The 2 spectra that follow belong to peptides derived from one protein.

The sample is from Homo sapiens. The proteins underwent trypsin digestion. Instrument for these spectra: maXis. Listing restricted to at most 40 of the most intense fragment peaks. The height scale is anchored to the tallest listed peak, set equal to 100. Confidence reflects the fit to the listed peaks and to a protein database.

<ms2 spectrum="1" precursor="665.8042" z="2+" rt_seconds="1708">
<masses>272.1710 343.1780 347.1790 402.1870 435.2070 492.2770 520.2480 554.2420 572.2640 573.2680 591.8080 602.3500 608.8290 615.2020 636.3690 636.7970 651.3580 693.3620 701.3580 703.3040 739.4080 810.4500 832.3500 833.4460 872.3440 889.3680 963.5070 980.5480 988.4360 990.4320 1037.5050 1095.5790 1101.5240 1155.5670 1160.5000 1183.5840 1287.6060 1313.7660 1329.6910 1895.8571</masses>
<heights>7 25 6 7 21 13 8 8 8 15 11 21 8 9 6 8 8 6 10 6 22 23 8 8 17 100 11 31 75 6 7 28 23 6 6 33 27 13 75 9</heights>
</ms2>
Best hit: [+43.0058]-WLVGEMHC[+57.0215]QK, 0.85
Annotation: {"y3": 435.2070, "y4": 572.2640, "y5": 703.3040, "y6": 832.3500, "y7": 889.3680, "y8": 988.4360, "y9": 1101.5240, "b2": 343.1780, "y7-17": 872.3440}

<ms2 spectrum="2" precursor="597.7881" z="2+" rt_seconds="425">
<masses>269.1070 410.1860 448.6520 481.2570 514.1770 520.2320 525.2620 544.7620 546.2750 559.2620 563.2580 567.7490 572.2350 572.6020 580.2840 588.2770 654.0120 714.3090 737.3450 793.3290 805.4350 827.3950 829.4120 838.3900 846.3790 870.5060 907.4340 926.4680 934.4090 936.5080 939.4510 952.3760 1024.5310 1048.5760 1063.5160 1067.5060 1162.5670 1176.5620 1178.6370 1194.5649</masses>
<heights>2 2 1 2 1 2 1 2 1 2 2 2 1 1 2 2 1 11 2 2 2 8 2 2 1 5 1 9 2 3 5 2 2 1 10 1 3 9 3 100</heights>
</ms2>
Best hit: MHVLH[+57.0215]C[+57.0215]QGR, 0.90
Annotation: {"y4": 520.2320, "y5": 714.3090, "y6": 827.3950, "y7": 926.4680, "y8": 1063.5160, "b2": 269.1070, "b4": 481.2570, "precursor": 1194.5649}

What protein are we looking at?
Complement component C7 (C7, P10643).

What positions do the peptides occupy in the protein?
WLVGEMHCQK (619-628), MHVLHCQGR (745-753).

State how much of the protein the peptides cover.
In residues: 19 of 843, or 2%.